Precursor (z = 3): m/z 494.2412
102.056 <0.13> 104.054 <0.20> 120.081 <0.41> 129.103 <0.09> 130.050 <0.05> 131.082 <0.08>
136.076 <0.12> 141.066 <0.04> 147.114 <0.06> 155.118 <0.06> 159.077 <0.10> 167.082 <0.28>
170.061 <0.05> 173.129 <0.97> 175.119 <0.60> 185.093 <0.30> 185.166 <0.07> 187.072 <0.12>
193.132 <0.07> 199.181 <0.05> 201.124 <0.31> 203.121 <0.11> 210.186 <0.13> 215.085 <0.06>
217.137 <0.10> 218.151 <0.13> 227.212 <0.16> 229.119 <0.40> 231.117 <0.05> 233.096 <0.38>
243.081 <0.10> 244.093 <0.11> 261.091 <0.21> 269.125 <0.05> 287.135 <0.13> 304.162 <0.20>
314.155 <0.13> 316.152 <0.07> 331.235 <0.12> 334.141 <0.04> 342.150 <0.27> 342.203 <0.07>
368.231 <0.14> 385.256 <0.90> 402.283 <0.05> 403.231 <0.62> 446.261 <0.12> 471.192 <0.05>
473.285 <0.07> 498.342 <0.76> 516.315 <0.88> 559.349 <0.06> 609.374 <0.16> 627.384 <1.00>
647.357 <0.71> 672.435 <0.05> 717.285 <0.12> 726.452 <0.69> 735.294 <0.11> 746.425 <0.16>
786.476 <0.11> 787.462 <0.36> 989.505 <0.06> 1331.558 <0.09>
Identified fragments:
y1 +R	175.119
y2 +E	304.162
y3 +V	403.231
y4 +L	516.315
y5 +M	647.357
y6 +V	746.425
y9 +GGE	989.505
b2 +AS	159.077
b8	735.294
y2-NH3	287.135
b2-H2O	141.066
b8-H2O	717.285
a2	131.082
GEG internal	244.093
FGE internal	334.141
LVE internal	342.203
immonium E	102.056
immonium M	104.054
immonium F	120.081
Match: ASFGEGGEVMLVER
Reliability: 99%
Competing matches: nothing close
Chemical formula: C63H101N17O22S
Calculated monoisotopic mass: 1479.7028 Da
Error: -0.7 ppm
Explained intensity: 33%
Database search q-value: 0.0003
Taxon: Sordaria macrospora
Observed mass: 1479.702 Da

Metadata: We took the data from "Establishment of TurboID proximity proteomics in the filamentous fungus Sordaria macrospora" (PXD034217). Taxonomy: Sordaria macrospora. Sample conditions: material: mycelium; medium: Sordaria Westergaard's medium with 50 nM biotin and 40 mg/L arginine; time: 4 days growth; treatment: biotin boost 10 µM, 30 min; extract: biotin affinity purification (Strep-Tactin). Enzyme used for proteolysis: trypsin. Data acquired on Q Exactive HF. Fragment m/z values are singly charged equivalents where a charge could be assigned, and as recorded otherwise.